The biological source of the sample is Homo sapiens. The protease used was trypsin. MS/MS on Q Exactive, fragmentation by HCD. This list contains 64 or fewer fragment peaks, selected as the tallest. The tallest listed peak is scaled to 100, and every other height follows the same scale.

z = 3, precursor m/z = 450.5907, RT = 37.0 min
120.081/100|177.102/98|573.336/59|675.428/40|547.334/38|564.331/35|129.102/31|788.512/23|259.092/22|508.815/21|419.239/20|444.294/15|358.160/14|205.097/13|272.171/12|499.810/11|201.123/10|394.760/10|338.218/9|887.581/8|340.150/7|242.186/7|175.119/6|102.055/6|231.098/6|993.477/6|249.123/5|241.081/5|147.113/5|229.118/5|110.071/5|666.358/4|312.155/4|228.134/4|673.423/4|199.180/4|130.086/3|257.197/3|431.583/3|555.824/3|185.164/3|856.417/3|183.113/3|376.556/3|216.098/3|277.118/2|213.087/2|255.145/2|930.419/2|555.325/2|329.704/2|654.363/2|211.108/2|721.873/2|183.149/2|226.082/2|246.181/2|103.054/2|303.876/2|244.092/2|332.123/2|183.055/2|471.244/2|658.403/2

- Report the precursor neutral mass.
  Result 1348.750 Da; calc: (m/z − 1.00728) × 3.

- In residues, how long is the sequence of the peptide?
  A total of 11 residues.

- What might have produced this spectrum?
  GFEEVIKKFPR (confident, 99%)

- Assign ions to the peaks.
    175.119 y1
  272.171 y2
  419.239 y3
  547.334 y4
  675.428 y5
  338.218 y5(2+)
  788.512 y6
  394.760 y6(2+)
  887.581 y7
  444.294 y7(2+)
  508.815 y8(2+)
  573.336 y9(2+)
  431.583 y10(3+)
  205.097 b2
  255.145 y2-NH3
  658.403 y5-NH3
  329.704 y5-NH3(2+)
  499.810 y8-H2O(2+)
  564.331 y9-H2O(2+)
  177.102 a2
  201.123 int(EV-CO)
  211.108 int(EV-H2O)
  229.118 int(EV)
  231.098 int(EE-CO)
  241.081 int(EE-H2O)
  242.186 int(IK)
  249.123 int(FE-CO)
  257.197 int(KK)
  259.092 int(EE)
  277.118 int(FE)
  340.150 int(EEV-H2O)
  358.160 int(EEV)
  471.244 int(EEVI)
  102.055 Imm-E
  120.081 Imm-F